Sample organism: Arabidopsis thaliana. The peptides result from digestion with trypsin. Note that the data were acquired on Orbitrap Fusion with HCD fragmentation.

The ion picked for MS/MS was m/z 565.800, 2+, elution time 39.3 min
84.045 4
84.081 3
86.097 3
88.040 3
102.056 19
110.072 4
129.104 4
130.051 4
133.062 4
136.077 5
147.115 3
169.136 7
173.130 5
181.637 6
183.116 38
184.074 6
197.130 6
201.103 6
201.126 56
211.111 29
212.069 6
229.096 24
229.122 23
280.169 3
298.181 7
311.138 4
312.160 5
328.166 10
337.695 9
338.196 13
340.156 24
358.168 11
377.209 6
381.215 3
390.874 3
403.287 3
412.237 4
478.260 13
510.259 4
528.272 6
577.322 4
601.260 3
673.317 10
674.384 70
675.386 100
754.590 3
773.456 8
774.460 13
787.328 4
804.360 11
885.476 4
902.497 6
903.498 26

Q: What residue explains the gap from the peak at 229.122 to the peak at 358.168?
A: Gap 129.046: glutamate (E), residue mass 129.043.

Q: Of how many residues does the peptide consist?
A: Its length is 10 residues.

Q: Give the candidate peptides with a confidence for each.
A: EVEVPVTTEK (0.99)

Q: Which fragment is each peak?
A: 674.384 is y6; 201.126 is a2; 211.111 is b2-H2O; 340.156 is b3-H2O; 229.122 is b2; 102.056 is a1; 478.260 is y4; 358.168 is b3; 337.695 is y6^2+; 773.456 is y7; 298.181 is int. PVT; 169.136 is int. VP-CO; 902.497 is y8; 528.272 is int. PVTTE; 377.209 is y3; 197.130 is int. VP; 577.322 is y5; 129.104 is y1-H2O; 84.045 is E-H2O immonium; 885.476 is y8-NH3; 147.115 is y1; 84.081 is K-NH3 immonium; 280.169 is int. PVT-H2O

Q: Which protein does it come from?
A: Patellin-2 (PATL2, Q56ZI2), residues 26 to 35 (other genes whose proteins hold it: 4).

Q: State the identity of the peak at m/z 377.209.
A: m/z 377.209 is identified as y3, representing the last 3 residues (TEK), charge 1+.

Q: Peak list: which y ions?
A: y1, y3, y4, y5, y6, y7 and y8.

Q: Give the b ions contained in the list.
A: b2 and b3.